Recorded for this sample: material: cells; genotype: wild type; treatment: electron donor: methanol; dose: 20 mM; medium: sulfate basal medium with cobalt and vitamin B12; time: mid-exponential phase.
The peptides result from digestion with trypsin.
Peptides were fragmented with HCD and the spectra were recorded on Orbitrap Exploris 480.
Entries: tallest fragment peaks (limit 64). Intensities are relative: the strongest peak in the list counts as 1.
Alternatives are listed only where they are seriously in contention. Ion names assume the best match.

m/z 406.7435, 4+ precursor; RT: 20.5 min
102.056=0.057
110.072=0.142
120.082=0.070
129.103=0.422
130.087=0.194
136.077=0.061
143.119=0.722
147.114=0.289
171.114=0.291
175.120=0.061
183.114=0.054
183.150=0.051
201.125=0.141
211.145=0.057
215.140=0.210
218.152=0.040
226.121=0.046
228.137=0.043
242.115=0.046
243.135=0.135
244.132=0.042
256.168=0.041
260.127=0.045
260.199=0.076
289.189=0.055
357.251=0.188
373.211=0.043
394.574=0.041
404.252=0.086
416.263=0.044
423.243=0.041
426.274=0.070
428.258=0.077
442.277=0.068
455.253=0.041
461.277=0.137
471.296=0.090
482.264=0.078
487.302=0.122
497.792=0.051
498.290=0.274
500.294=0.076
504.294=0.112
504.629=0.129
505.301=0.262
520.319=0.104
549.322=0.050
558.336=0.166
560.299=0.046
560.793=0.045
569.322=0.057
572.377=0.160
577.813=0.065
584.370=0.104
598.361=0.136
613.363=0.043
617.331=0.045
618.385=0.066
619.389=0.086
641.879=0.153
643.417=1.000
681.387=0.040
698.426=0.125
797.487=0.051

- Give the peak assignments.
  147.114 y1, 260.199 y2, 357.251 y3, 471.296 y4, 584.370 y5, 698.426 y6, 797.487 y7, 520.319 y10^2, 641.879 y12^2, 428.258 y12^3, 461.277 y13^3, 504.294 y14^3, 243.135 b2, 423.243 b12^3, 129.103 y1-H2O, 130.087 y1-NH3, 681.387 y6-NH3, 455.253 b9-NH3^2, 215.140 a2, 102.056 imm(E), 504.629 y14^3 13C

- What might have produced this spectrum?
  LEVDKGGKVNINPLK
Estimated probability: 99%
Likely also present: KLEQVLTSAVK (3+, m/z 405.92): 404.252 y4, 505.301 y5, 598.361 b5, 618.385 y6